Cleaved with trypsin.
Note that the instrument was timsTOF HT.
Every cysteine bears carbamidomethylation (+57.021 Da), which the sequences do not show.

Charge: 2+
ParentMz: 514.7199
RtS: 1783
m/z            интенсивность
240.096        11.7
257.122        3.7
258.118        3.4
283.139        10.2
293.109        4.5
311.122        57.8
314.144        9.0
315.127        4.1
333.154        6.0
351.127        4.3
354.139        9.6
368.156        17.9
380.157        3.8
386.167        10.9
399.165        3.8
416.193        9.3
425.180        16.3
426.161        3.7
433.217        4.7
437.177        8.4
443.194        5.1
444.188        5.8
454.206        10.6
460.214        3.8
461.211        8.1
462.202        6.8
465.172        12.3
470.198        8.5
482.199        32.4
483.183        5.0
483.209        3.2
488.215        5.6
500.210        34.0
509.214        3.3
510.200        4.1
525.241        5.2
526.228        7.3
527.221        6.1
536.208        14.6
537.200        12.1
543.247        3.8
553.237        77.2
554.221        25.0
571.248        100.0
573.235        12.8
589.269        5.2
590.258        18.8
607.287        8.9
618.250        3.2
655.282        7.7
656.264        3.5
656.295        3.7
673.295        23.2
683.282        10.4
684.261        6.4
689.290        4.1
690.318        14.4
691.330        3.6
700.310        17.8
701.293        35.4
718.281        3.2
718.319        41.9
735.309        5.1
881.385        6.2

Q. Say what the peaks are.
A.
ion	m/z
y2 +YE	311.122
b3 +EQQ	386.167
b4 +N	500.210
b5 +A	571.248
b6 +F	718.319
b7 +Y	881.385
y2-H2O	293.109
b2-H2O	240.096
b3-H2O	368.156
b4-H2O	482.199
b4-NH3	483.183
b5-H2O	553.237
b5-NH3	554.221
b6-H2O	700.310
b6-NH3	701.293
a6	690.318
internal-QNA	314.144
internal-NAF	333.154
internal-QNAF	461.211

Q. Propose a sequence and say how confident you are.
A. EQQNAFYE [0.98]